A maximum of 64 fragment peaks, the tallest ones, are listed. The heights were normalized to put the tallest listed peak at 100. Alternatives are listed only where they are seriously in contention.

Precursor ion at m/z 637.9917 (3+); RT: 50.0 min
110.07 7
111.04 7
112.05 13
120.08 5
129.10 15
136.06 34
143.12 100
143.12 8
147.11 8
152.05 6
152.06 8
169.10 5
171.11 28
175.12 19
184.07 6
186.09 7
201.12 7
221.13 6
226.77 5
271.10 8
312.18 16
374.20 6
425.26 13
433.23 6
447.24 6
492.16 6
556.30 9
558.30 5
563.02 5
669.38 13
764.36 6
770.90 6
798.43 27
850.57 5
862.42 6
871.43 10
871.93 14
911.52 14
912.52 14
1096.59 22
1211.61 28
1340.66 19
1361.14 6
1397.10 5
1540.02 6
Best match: AVGGSSLEDGQIELMLHR, 99%
PTMs: none
Chemical formula: C80H134N24O28S
Error: +0.7 ppm
Share of listed intensity explained: 66%
Cleavages seen: 12 of 17
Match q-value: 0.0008
Neutral mass: 1910.953 Da
Order not fixed by the main ion series: A1-V2, G3-S5, S6-L7, G10-Q11
Peak identities: y1 +R = 175.12; y2 +H = 312.18; y3 +L = 425.26; y4 +M = 556.30; y5 +L = 669.38; y6 +E = 798.43; y7 +I = 911.52; y9 +GQ = 1096.59; y10 +D = 1211.61; y11 +E = 1340.66; y13^2 +SL = 770.90; y16^2 +GGS = 871.43; b2 +AV = 171.11; y16-18^2 = 862.42; a2 = 143.12; internal-GQ = 186.09; internal-SL = 201.12; imm. H = 110.07; y16^2 iso1 = 871.93; y7 iso1 = 912.52

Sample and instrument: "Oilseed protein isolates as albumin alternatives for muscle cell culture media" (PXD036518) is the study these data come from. Enzymatic digestion was performed using trypsin. Fragment spectra were generated by HCD and measured on Orbitrap Exploris 480.